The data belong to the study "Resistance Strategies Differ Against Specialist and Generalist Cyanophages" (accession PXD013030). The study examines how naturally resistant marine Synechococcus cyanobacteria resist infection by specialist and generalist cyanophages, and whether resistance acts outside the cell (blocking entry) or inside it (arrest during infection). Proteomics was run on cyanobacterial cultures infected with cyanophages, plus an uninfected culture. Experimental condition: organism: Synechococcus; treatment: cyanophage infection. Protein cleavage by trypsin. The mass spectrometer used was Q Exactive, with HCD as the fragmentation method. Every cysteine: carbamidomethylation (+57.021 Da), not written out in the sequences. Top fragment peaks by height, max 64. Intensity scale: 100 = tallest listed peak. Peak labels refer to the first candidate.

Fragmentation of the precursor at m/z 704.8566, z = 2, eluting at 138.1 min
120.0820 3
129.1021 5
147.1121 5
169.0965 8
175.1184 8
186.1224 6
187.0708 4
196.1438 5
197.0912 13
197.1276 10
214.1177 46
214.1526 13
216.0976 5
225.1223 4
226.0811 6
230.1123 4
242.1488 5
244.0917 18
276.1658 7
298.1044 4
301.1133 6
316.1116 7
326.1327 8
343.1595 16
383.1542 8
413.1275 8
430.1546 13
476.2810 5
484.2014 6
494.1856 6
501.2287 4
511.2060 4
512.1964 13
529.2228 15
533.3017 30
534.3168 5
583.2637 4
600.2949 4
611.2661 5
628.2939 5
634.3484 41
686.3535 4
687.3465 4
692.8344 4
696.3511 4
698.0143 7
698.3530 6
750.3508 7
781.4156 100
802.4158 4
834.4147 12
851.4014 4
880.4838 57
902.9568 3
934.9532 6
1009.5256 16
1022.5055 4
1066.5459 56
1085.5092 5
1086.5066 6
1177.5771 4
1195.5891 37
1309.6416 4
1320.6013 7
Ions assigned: y_1 +R = 175.1184; y_2 +T = 276.1658; y_4 +SI = 476.2810; y_5 +G = 533.3017; y_6 +T = 634.3484; y_7 +F = 781.4156; y_8 +V = 880.4838; y_9 +E = 1009.5256; y_10 +G = 1066.5459; y_11 +E = 1195.5891; y_12 +N = 1309.6416; b_2 +VN = 214.1177; b_3 +E = 343.1595; b_5 +GE = 529.2228; b_6 +V = 628.2939; y_11-18 = 1177.5771; b_2-17 = 197.0912; b_3-17 = 326.1327; b_4-17 = 383.1542; b_5-17 = 512.1964; b_6-17 = 611.2661; a_2 = 186.1224; a_5 = 501.2287; a_6 = 600.2949; internal EG = 187.0708; internal NE-28 = 216.0976; internal NE-18 = 226.0811; internal NE = 244.0917; internal EGE-18 = 298.1044; internal NEG = 301.1133; internal EGE = 316.1116; internal NEGE = 430.1546; imm(F) = 120.0820
First choice: VNEGEVFTGSITR
Chance of being right: 0.99
Modifications: none
Formula: C60H97N17O22
Calculated monoisotopic mass: 1407.6994 Da
Error: -0.5 ppm
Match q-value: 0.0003
Precursor neutral mass: 1407.699 Da